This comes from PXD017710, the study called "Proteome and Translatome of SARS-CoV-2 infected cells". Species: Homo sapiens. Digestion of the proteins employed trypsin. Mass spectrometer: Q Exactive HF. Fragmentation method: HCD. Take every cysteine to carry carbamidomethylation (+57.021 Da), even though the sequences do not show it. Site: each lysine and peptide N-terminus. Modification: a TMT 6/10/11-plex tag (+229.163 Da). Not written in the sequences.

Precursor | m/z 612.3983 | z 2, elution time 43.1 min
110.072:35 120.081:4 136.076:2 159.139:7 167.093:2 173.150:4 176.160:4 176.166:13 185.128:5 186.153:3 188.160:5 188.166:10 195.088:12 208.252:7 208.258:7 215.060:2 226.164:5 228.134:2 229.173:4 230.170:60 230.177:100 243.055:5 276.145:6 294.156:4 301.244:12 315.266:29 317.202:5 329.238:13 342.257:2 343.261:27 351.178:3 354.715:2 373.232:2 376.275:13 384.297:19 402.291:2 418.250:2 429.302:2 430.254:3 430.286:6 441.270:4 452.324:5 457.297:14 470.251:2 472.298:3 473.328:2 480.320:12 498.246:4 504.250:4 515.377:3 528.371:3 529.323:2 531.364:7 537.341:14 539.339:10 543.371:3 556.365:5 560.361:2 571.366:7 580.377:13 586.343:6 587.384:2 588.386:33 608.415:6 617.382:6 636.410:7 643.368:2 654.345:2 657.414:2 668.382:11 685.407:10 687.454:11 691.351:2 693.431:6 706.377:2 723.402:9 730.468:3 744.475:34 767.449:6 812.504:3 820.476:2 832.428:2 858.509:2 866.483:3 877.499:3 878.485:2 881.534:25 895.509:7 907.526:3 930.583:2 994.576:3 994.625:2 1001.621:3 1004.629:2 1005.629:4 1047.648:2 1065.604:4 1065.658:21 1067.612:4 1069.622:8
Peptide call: LHGTLPK
Reliability: moderate, 80%
Observed mass: 1222.782 Da
Peak assignments: [(110.072, "imm. H"), (230.170, "intact tag"), (343.261, "b(1)"), (376.275, "y(1)"), (441.270, "y(6)^2+"), (452.324, "a(2)"), (473.328, "y(2)"), (480.320, "b(2)"), (537.341, "b(3)"), (687.454, "y(4)"), (744.475, "y(5)"), (881.534, "y(6)")]